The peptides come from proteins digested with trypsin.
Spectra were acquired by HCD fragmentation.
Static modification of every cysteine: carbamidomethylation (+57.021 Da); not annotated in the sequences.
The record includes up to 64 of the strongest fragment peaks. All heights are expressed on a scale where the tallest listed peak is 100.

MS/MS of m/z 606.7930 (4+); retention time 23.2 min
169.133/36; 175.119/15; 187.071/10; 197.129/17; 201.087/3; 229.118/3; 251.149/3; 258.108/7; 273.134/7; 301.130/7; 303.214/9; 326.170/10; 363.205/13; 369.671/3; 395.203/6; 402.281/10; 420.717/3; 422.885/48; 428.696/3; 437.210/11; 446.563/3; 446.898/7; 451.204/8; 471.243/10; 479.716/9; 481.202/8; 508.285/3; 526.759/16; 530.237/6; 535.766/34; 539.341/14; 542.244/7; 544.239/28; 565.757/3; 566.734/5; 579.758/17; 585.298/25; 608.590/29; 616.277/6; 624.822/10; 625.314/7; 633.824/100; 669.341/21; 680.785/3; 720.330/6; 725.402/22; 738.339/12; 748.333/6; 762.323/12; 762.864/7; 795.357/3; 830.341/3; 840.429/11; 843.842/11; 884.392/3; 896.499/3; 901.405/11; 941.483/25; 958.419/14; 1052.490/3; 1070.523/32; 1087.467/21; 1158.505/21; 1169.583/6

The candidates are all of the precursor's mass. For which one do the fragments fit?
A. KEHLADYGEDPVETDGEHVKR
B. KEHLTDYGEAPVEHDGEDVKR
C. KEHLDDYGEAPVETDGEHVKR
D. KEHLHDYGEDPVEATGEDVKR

Best fit: C
Matched b and y ions by option: 20 for A, 5 for B, 30 for C and 5 for D.

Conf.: 99%
Annotation: {"169.133": "int PV-CO", "175.119": "y1", "187.071": "int GE", "197.129": "int PV", "201.087": "int EA", "229.118": "int LD", "251.149": "int HL", "258.108": "int GEA", "303.214": "y2", "326.170": "int PVE", "363.205": "y6^2", "369.671": "b6^2", "395.203": "b3", "402.281": "y3", "420.717": "y7^2", "422.885": "y11^3", "446.563": "y12^3", "451.204": "b7^2", "471.243": "y8^2", "479.716": "b8^2", "481.202": "int HLDD", "508.285": "b4", "526.759": "y9-H2O^2", "535.766": "y9^2", "539.341": "y4", "542.244": "int PVETD", "544.239": "b9^2", "579.758": "b10^2", "585.298": "y10^2", "624.822": "y11-H2O^2", "625.314": "y11-NH3^2", "633.824": "y11^2", "669.341": "y12^2", "720.330": "b6-H2O", "725.402": "y6", "738.339": "b6", "840.429": "y7", "901.405": "b7", "941.483": "y8", "958.419": "b8", "1070.523": "y9", "1087.467": "b9", "1158.505": "b10", "1169.583": "y10"}